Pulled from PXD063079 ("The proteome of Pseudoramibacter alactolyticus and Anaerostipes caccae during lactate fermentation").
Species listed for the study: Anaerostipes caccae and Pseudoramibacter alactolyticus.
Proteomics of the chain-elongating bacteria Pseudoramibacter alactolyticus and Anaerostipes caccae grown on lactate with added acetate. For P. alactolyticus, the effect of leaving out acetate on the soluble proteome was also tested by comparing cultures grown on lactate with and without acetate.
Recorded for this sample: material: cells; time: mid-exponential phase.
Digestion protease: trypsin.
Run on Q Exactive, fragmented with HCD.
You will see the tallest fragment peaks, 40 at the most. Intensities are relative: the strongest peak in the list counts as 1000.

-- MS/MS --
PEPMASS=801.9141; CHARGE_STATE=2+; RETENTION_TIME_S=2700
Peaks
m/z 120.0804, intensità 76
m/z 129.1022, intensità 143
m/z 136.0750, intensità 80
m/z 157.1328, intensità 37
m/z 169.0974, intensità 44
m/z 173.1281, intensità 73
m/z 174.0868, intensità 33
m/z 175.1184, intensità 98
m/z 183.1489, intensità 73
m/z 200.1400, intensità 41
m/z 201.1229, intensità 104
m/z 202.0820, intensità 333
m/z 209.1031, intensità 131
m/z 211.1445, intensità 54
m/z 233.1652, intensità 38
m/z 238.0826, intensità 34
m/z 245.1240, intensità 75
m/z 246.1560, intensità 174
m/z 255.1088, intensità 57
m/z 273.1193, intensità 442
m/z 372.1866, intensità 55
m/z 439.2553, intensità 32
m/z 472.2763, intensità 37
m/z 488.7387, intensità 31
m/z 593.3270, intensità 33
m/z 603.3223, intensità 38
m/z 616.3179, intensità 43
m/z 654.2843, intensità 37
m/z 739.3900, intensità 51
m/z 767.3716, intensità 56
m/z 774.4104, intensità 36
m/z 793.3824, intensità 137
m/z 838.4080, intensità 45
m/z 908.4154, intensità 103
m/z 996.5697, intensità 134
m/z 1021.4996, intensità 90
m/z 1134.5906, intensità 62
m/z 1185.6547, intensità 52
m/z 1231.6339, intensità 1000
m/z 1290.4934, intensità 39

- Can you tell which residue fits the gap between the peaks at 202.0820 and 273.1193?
  They sit 71.0373 apart, and that matches alanine (A) (residue mass 71.0371).

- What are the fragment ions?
  internal TV-28 = 173.1281 | a2 = 174.0868 | y1 = 175.1184 | internal PL-28 = 183.1489 | internal TV = 201.1229 | b2 = 202.0820 | internal PL = 211.1445 | a3 = 245.1240 | y2 = 246.1560 | b3-18 = 255.1088 | b3 = 273.1193 | b4 = 372.1866 | internal PLLD = 439.2553 | y11^2+ = 616.3179 | y7 = 793.3824 | y8 = 908.4154 | y9 = 1021.4996 | y10 = 1134.5906 | y11 = 1231.6339

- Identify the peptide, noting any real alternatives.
  NSAVPLLDMTTVDAR 0.99

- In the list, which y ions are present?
  y1, y2, y7, y8, y9, y10 and y11.

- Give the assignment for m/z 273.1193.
  That peak, m/z 273.1193, is b3: the first 3 residues (NSA), charge 1+.